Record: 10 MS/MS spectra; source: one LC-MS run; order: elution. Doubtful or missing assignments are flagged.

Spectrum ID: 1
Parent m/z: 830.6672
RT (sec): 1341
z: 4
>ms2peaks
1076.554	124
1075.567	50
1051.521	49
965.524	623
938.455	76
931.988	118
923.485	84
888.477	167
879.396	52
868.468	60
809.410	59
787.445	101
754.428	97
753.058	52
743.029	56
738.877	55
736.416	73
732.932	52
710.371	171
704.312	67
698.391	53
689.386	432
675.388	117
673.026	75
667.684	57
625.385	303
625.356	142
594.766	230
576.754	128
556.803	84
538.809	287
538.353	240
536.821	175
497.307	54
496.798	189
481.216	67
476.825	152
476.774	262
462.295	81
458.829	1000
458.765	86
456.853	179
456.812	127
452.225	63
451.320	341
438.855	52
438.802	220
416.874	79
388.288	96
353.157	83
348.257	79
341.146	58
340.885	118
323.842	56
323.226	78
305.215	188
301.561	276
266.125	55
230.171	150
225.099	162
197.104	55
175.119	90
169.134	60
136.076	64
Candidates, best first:
* [TMTpro]-GK[TMTpro]ES[Phospho]QEQPVSDSHQQPNESSK[TMTpro] picked at isotope +1 (confidence 98%)
Calculated monoisotopic mass: 3317.6347 Da
Matched intensity: 37%
From protein: SPARC-like protein 1 (Sparcl1, P70663)
Protein positions: 152-172
Neutral mass: 3318.640 Da (M+1 peak)
Residues whose order the peaks leave open: G1-E3, S4-Q15
Ion assignments: y1 (451.320), y2 (538.353), y3 (625.385), y4 (754.428), y5 (868.468), y6 (965.524), b3²⁺ (462.295), y4-H2O (736.416), y7-H2O (1075.567), y7-NH3 (1076.554), b6-H3PO4²⁺ (625.356), b7-H3PO4²⁺ (689.386), b9-H3PO4²⁺ (787.445), b11-H3PO4²⁺ (888.477), b12-H3PO4²⁺ (931.988), internal PNE (341.146), internal SHQ (353.157), internal SHQQ (481.216), intact tag (305.215)

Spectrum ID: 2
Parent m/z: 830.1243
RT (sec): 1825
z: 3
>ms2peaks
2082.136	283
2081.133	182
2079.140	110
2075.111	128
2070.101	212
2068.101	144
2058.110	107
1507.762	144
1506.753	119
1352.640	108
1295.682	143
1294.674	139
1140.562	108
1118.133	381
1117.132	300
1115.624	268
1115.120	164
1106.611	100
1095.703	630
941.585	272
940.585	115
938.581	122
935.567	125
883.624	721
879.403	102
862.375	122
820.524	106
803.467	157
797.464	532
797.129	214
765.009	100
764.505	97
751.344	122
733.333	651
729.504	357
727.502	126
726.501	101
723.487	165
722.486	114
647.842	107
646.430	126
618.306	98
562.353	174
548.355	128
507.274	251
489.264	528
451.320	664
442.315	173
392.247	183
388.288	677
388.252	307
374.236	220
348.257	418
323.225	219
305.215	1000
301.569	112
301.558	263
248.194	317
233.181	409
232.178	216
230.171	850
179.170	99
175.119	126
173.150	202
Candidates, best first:
* [TMTpro]-S[Phospho]DEDEK[TMTpro]PDK[TMTpro]K[TMTpro] picked at isotope +1 (confidence 99%)
Calculated monoisotopic mass: 2486.3412 Da
Matched intensity: 39%
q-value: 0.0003
From protein: Transcription elongation factor A protein-like 3 (Tceal3, Q8R0A5)
Protein positions: 30-39
Neutral mass: 2487.351 Da (M+1 peak)
Residues whose order the peaks leave open: S1-E5, P7-D8
Ion assignments: y1 (451.320), y2 (883.624), y2²⁺ (442.315), y4 (1095.703), y4²⁺ (548.355), y5²⁺ (764.505), b2-H3PO4 (489.264), b3-H3PO4 (618.306), b4-H3PO4 (733.333), b5-H3PO4 (862.375), b6-H3PO4 (1294.674), b6-H3PO4²⁺ (647.842), b8-H3PO4 (1506.753), prec-H3PO4³⁺ (797.129), intact tag (305.215), y5²⁺ iso1 (765.009), prec-H3PO4³⁺ iso1 (797.464), b6-H3PO4 iso1 (1295.682), b8-H3PO4 iso1 (1507.762)

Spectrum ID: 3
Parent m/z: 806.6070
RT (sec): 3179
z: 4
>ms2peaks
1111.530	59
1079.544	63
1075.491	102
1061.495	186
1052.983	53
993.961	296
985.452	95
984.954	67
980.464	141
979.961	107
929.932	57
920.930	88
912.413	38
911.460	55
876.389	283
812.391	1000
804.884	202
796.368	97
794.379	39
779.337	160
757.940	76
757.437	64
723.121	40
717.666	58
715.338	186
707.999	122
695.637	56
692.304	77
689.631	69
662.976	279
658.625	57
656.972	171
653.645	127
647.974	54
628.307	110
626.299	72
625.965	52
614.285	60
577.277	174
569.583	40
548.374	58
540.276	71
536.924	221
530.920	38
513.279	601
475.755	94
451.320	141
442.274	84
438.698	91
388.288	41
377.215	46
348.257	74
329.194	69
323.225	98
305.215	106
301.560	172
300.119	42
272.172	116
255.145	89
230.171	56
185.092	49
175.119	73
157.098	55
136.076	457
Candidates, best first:
* [TMTpro]-RYEQS[Phospho]EEREDYSQYVPSDGTM[Oxidation]PR picked at isotope +1 (confidence 99%)
Calculated monoisotopic mass: 3221.3933 Da
Matched intensity: 58%
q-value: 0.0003
From protein: Regulating synaptic membrane exocytosis protein 2 (Rims2, Q9EQZ7)
Protein positions: 286-308
Neutral mass: 3222.399 Da (M+1 peak)
Residues whose order the peaks leave open: R1-E3, Q4-D10, Y11-Q13, Y14-V15, G19-M21
Ion assignments: y1 (175.119), y2 (272.172), y5 (577.277), y6 (692.304), y7 (779.337), y8 (876.389), y8²⁺ (438.698), b3²⁺ (377.215), b10³⁺ (569.583), b13³⁺ (695.637), y2-NH3 (255.145), y5-CH4SO (513.279), y6-CH4SO (628.307), y7-CH4SO (715.338), y8-CH4SO (812.391), y9-CH4SO (911.460), b5-H3PO4²⁺ (475.755), b6-H3PO4 (1079.544), b6-H3PO4²⁺ (540.276), b10-H3PO4²⁺ (804.884), b12-H3PO4²⁺ (929.932), b13-H3PO4²⁺ (993.961), b14-H3PO4²⁺ (1075.491), internal PSD (300.119), Imm-Y (136.076), intact tag (305.215)

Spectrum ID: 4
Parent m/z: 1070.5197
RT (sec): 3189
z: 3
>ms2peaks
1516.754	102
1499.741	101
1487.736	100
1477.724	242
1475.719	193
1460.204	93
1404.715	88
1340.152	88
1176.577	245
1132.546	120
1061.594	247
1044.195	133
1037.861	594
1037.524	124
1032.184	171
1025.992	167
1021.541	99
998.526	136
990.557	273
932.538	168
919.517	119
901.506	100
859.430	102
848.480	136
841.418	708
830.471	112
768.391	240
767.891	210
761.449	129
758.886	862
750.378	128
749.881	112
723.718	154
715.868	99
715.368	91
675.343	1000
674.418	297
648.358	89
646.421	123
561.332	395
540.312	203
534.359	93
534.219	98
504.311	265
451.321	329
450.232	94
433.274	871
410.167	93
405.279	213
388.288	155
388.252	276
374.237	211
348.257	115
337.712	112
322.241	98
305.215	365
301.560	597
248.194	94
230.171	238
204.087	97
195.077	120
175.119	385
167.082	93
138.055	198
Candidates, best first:
* [TMTpro]-QAGLSSAAAPFSSDSPRPTHPS[Phospho]PQSSTR picked at isotope +1 (confidence 50%)
* [TMTpro]-QAGLSSAAAPFSSDSPRPT[Phospho]HPSPQSSTR picked at isotope +1 (confidence 40%)
* [TMTpro]-QAGLSSAAAPFSSDS[Phospho]PRPTHPSPQSSTR picked at isotope +1 (confidence 10%)
The doubt is over which residue is modified.
From protein: Calmodulin-regulated spectrin-associated protein 2 (Camsap2, Q8C1B1)
Protein positions: 922-949
Neutral mass: 3208.537 Da (M+1 peak)
Ion assignments for the leading candidate: y1 (175.119), y4 (450.232), y6 (675.343), b1 (433.274), b2 (504.311), b3 (561.332), b4 (674.418), b5 (761.449), b6 (848.480), b7 (919.517), b8 (990.557), b9 (1061.594), y8-H3PO4 (841.418), y11-H3PO4 (1176.577), y13-H3PO4²⁺ (715.368), y14-H3PO4 (1516.754), y14-H3PO4²⁺ (758.886), b6-H2O (830.471), b7-H2O (901.506), a1 (405.279), a4 (646.421), prec-H3PO4³⁺ (1037.524), internal PFSSD (534.219), intact tag (305.215), y13-H3PO4²⁺ iso1 (715.868), prec-H3PO4³⁺ iso1 (1037.861)

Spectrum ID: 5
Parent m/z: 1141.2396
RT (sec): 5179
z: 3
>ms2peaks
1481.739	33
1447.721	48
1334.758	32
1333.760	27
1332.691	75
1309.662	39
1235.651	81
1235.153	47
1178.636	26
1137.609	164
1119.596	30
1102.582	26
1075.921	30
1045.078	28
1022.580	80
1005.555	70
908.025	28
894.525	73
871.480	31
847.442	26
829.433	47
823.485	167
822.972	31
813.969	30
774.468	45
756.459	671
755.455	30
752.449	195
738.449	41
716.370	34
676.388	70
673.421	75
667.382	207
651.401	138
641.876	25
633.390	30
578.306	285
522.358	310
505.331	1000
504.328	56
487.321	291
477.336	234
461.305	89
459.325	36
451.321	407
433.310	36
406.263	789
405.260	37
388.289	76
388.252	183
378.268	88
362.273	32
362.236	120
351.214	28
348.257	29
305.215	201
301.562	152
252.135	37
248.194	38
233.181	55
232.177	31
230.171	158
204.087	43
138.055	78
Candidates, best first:
* [TMTpro]-TVPATPPRTGS[Phospho]PLT[Phospho]VATGN[Deamidated]DQAATEAK[TMTpro] picked at isotope +1 (confidence 90%)
Calculated monoisotopic mass: 3419.6872 Da
Matched intensity: 69%
From protein: SH3-containing GRB2-like protein 3-interacting protein 1 (Sgip1, Q8VD37)
Protein positions: 255-281
Neutral mass: 3420.697 Da (M+1 peak)
Residues whose order the peaks leave open: P3-A4, P6-G10, S11-V15, A16-T17, G18-N19
Ion assignments: y1 (451.321), y2 (522.358), y3 (651.401), y4 (752.449), y5 (823.485), y6 (894.525), y7 (1022.580), y8 (1137.609), y10 (1309.662), y12 (1481.739), b1 (406.263), b2 (505.331), b4 (673.421), b5 (774.468), b10²⁺ (641.876), y1-H2O (433.310), y3-H2O (633.390), y7-NH3 (1005.555), y8-H2O (1119.596), b2-H2O (487.321), b5-H2O (756.459), b11-H3PO4²⁺ (676.388), b11-H2O²⁺ (716.370), a1 (378.268), a2 (477.336), internal PPR (351.214), intact tag (305.215)

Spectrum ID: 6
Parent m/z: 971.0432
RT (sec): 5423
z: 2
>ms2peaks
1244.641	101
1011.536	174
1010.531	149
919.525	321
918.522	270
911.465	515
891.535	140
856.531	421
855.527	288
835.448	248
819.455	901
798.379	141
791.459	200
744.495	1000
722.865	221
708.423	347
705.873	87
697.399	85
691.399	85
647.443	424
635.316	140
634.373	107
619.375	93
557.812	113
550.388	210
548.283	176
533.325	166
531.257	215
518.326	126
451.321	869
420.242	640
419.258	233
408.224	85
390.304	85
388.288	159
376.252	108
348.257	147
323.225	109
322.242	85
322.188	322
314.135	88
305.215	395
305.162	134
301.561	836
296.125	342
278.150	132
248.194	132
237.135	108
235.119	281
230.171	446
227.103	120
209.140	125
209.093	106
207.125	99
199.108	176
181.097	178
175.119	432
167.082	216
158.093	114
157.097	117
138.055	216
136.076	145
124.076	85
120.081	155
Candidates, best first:
* [TMTpro]-DLTGQVPT[Phospho]PPVK[TMTpro] picked at isotope +1 (confidence 99%)
Calculated monoisotopic mass: 1939.0677 Da
Matched intensity: 36%
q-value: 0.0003
From protein: Microtubule-associated protein 1B (Map1b, P14873)
Protein positions: 520-531
Neutral mass: 1940.072 Da (M+1 peak)
Residues whose order the peaks leave open: P7-T8
Ion assignments: y1 (451.321), y2 (550.388), y3 (647.443), y4 (744.495), b1 (420.242), b2 (533.325), b3 (634.373), b4 (691.399), b5 (819.455), b6 (918.522), a5 (791.459), intact tag (305.215), b6 iso1 (919.525)

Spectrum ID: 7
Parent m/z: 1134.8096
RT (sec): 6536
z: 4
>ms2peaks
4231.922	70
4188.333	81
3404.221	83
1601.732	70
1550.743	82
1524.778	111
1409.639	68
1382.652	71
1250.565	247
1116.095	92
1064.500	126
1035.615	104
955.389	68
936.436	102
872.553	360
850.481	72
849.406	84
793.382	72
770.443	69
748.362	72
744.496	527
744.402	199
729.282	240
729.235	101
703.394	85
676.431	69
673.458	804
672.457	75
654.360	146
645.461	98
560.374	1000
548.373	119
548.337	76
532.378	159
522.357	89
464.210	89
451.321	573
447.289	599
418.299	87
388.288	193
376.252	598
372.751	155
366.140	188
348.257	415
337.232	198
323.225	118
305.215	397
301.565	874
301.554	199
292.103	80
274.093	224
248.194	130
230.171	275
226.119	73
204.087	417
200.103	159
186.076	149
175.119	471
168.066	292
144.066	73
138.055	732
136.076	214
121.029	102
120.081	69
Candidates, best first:
* [TMTpro]-AALLAQYADVT[Phospho]DEEDEADK[TMTpro]K[TMTpro]DDAGASTANVSSDR picked at isotope +2 (confidence 80%)
* [TMTpro]-AALLAQY[Phospho]ADVTDEEDEADK[TMTpro]K[TMTpro]DDAGASTANVSSDR picked at isotope +2 (confidence 10%)
The doubt is over which residue is modified.
From protein: Coiled-coil domain-containing protein 43 (Ccdc43, Q9CR29)
Protein positions: 127-160
Neutral mass: 4535.209 Da (M+2 peak)
Ion assignments for the leading candidate: y1 (175.119), y4 (464.210), y7 (748.362), y8 (849.406), y9 (936.436), y11 (1064.500), y13 (1250.565), b1 (376.252), b2 (447.289), b3 (560.374), b4 (673.458), b5 (744.496), b6 (872.553), b7 (1035.615), a1 (348.257), a3 (532.378), a4 (645.461), internal AQ (200.103), internal DK[TMTpro] (548.337), Imm-Y (136.076), intact tag (305.215)

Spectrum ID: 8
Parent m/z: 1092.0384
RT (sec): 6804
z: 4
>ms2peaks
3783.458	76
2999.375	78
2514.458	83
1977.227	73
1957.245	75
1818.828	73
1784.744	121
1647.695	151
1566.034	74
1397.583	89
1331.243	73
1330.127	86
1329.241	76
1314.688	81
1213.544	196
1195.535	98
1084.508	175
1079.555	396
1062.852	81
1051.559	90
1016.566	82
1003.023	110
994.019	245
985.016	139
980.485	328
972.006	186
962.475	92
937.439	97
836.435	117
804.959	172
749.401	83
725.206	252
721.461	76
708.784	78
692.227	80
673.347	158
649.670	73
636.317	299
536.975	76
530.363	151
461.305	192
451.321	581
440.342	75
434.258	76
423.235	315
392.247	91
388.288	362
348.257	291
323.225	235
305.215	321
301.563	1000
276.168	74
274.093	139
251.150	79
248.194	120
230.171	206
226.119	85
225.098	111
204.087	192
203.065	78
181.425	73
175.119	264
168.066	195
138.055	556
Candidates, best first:
* [TMTpro]-SEDLSSGVPK[TMTpro]PPAASILHSHSYS[Phospho]DEFGPSGTDFTR picked at isotope +1 (confidence 70%)
* [TMTpro]-SEDLSSGVPK[TMTpro]PPAASILHSHS[Phospho]YSDEFGPSGTDFTR picked at isotope +1 (confidence 30%)
The doubt is over which residue is modified.
From protein: Ras/Rap GTPase-activating protein SynGAP (Syngap1, F6SEU4)
Protein positions: 985-1019
Neutral mass: 4364.124 Da (M+1 peak)
Ion assignments for the leading candidate: y1 (175.119), y2 (276.168), y3 (423.235), y9 (937.439), y10 (1084.508), y11 (1213.544), b1 (392.247), b3 (636.317), b4 (749.401), b5 (836.435), b7 (980.485), b8 (1079.555), b10²⁺ (804.959), b15²⁺ (1016.566), y11-H2O (1195.535), y15-H3PO4 (1647.695), y16-H3PO4 (1784.744), b7-H2O (962.475), a8 (1051.559), intact tag (305.215)

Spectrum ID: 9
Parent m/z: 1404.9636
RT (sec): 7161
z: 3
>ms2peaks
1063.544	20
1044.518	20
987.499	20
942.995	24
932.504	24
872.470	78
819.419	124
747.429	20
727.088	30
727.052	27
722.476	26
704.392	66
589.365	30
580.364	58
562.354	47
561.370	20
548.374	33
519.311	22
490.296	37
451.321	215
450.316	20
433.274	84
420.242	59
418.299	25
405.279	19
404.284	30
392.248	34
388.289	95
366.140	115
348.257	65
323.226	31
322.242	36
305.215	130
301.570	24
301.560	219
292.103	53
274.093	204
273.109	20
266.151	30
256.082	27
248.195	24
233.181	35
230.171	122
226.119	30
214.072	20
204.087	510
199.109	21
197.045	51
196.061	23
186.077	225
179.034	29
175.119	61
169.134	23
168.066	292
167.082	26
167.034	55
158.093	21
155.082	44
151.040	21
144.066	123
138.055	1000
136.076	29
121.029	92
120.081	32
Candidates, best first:
* [TMTpro]-QGVDDIEK[TMTpro]FEDEGAGFEES[Phospho]S[Phospho]ETGDYEEK[TMTpro] picked at isotope +1 (confidence 40%)
* [TMTpro]-QGVDDIEK[TMTpro]FEDEGAGFEESS[Phospho]ET[Phospho]GDYEEK[TMTpro] picked at isotope +1 (confidence 25%)
* [TMTpro]-QGVDDIEK[TMTpro]FEDEGAGFEES[Phospho]SET[Phospho]GDYEEK[TMTpro] picked at isotope +1 (confidence 25%)
The doubt is over which residue is modified.
From protein: Microtubule-associated protein 1B (Map1b, P14873)
Protein positions: 915-942
Neutral mass: 4211.869 Da (M+1 peak)
Ion assignments for the leading candidate: y1 (451.321), y2 (580.364), y4 (872.470), y5 (987.499), y6 (1044.518), b1 (433.274), b2 (490.296), b3 (589.365), b4 (704.392), b5 (819.419), b6 (932.504), b8²⁺ (747.429), b11²⁺ (942.995), y2-H2O (562.354), a1 (405.279), a3 (561.370), Imm-F (120.081), Imm-Y (136.076), intact tag (305.215)

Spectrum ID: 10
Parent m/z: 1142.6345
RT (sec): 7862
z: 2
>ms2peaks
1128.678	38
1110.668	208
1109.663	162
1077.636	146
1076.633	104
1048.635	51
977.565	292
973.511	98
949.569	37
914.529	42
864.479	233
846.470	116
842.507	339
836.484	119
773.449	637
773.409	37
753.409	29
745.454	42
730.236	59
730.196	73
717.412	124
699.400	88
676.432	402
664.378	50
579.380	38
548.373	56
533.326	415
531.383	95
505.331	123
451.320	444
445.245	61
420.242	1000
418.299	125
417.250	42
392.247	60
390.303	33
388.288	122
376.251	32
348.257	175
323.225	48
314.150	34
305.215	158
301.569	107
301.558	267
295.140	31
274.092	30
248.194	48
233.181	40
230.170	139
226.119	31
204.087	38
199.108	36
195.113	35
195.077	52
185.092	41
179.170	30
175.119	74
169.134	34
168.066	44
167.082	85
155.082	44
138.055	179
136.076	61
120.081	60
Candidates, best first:
* [TMTpro]-DLPSFLVPGLPS[Phospho]PQK[TMTpro] picked at isotope +1 (confidence 99%)
Calculated monoisotopic mass: 2282.2573 Da
Matched intensity: 62%
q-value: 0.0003
From protein: Capping protein-inhibiting regulator of actin dynamics (Cracd, Q5PR69)
Protein positions: 856-870
Neutral mass: 2283.254 Da (M+1 peak)
Residues whose order the peaks leave open: P3-S4, P8-S12
Ion assignments: y1 (451.320), y2 (579.380), y3 (676.432), b1 (420.242), b2 (533.326), b4 (717.412), b5 (864.479), b6 (977.565), b7 (1076.633), y4-H3PO4 (745.454), y5-H3PO4 (842.507), y8-H3PO4 (1109.663), b4-H2O (699.400), b5-H2O (846.470), a1 (392.247), a2 (505.331), a5 (836.484), a6 (949.569), a7 (1048.635), internal PG (155.082), internal PS-H2O (167.082), internal PS (185.092), internal PQ (226.119), internal LPSF (445.245), Imm-F (120.081), intact tag (305.215), b7 iso1 (1077.636), y8-H3PO4 iso1 (1110.668)

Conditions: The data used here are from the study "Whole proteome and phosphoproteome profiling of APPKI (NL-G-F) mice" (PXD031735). The sample was prepared from Mus musculus. The digestion used trypsin. Which instrument and fragmentation? Q Exactive HF and HCD.